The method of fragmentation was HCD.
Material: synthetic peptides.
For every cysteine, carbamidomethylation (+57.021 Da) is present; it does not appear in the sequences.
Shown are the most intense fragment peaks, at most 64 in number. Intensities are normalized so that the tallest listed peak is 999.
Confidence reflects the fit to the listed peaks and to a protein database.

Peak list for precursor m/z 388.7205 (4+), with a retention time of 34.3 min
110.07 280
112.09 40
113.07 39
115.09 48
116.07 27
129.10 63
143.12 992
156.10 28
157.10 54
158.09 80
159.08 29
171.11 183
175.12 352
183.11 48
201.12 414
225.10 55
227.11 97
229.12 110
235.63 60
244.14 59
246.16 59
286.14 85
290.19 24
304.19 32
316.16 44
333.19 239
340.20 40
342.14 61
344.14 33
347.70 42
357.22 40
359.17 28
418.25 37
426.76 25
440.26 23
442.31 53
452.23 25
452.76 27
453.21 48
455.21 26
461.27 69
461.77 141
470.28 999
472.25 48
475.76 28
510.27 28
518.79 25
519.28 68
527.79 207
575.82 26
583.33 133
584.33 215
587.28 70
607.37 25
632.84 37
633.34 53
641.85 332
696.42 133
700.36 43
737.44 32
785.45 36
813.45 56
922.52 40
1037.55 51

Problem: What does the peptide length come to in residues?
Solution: Residues: 14.

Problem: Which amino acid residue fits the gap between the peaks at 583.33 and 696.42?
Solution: The peaks are 113.09 apart, matching leucine or isoleucine (L/I) with residue mass 113.08.

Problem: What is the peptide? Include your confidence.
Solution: VGLDIDSRLIHSAR (confidence 99%)

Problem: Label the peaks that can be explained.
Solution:
110.07: imm H
112.09: imm R-NH3
129.10: a2
143.12: int GL-CO
157.10: b2
158.09: y1-NH3
159.08: int SA
171.11: int GL
175.12: y1
201.12: int LD-CO
225.10: int HS
227.11: y4-NH3^2
229.12: int LD
235.63: y4^2
244.14: int SR
246.16: y2
286.14: int GLD
316.16: y3-NH3
333.19: y3
340.20: y6-NH3^2
344.14: int DID
357.22: int SRL
359.17: int DSR
418.25: y7-NH3^2
426.76: y7^2
452.23: y4-H2O
461.27: y8-H2O^2
461.77: y8-NH3^2
470.28: y8^2
472.25: int IDSR
518.79: y9-H2O^2
519.28: y9-NH3^2
527.79: y9^2
575.82: y10-NH3^2
583.33: y5
584.33: y10^2
632.84: y11-H2O^2
633.34: y11-NH3^2
641.85: y11^2
696.42: y6
922.52: y8-NH3
1037.55: y9-NH3

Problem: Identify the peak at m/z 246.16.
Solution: m/z 246.16 is y2: the last 2 residues (AR), charge 1+.